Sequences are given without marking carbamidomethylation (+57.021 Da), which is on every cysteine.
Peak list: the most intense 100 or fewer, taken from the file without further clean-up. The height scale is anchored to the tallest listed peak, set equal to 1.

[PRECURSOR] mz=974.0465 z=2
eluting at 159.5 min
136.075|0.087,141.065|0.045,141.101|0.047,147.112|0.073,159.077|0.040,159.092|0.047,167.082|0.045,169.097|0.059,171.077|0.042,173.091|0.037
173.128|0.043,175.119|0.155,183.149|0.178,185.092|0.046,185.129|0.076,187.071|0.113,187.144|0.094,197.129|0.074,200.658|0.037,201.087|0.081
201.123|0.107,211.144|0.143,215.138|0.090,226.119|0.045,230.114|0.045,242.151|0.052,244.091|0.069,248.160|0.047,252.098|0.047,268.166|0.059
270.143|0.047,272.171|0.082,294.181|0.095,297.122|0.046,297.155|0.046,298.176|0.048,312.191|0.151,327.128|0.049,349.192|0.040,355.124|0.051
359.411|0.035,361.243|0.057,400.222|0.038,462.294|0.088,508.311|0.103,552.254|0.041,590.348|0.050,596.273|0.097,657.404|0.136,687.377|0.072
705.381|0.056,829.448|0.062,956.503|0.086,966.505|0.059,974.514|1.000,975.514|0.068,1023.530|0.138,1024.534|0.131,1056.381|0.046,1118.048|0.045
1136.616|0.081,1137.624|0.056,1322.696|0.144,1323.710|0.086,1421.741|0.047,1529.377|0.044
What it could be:
1. PLTLTVWLGHGDALVAAGR - 0.99
Mods: none
Theoretical neutral mass: 1946.0738 Da
Error: +2.4 ppm
Bonds covered: 9 of 18
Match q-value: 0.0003
Protein: AAA+ ATPase domain-containing protein (CHLRE_17g747247v5, A0A2K3CS49)
Measured neutral mass: 1946.078 Da
Peak identities:
mz,ion
159.092,W immonium
175.119,y(1)
183.149,a(2)
211.144,b(2)
242.151,internal-VAA
244.091,internal-GDA
294.181,b(3)-18
312.191,b(3)
508.311,b(5)-18
657.404,y(7)
829.448,y(9)
966.505,y(10)
1023.530,y(11)
1024.534,y(11) isotope
1136.616,y(12)
1137.624,y(12) isotope
1322.696,y(13)
1323.710,y(13) isotope

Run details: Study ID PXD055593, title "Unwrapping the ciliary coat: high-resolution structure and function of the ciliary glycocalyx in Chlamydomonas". Sample: Chlamydomonas reinhardtii. Recorded for this sample: strain: M32; genotype: wild type; material: isolated cilia. The protein sample was treated with trypsin for digestion. Spectra from Q Exactive HF, fragmentation method HCD.